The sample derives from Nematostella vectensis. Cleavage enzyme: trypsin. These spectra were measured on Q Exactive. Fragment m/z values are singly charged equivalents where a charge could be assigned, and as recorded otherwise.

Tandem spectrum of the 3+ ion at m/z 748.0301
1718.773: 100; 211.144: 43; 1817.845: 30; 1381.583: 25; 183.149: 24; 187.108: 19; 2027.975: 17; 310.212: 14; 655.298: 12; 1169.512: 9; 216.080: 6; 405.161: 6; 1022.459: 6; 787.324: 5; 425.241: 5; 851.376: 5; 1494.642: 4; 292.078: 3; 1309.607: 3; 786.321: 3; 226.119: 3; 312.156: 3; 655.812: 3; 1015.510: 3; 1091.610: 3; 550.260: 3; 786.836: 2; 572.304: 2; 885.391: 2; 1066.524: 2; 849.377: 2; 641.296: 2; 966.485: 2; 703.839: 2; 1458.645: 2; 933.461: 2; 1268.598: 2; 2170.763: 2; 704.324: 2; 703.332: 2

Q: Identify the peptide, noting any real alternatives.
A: DVPLVPTDHVFHVMAC[Carbamidomethyl]YNK
Confidence: 99%

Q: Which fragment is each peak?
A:
y5: 655.298
y6: 786.321
y7: 885.391
y8: 1022.459
y9: 1169.512
y10: 1268.598
y11^2: 703.332
y14: 1718.773
y15: 1817.845
y17: 2027.975
b3: 312.156
b4: 425.241
y14-NH3^2: 851.376
a2: 187.108
PL-CO internal: 183.149
PL internal: 211.144
VPL internal: 310.212
PTDHV internal: 550.260
y11^2 M+1: 703.839

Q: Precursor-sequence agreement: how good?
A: The mass error is -1.2 ppm, as the calculated m/z is 748.0310.

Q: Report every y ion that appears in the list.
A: y5, y6, y7, y8, y9, y10, y11, y14, y15 and y17.

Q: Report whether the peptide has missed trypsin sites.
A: No.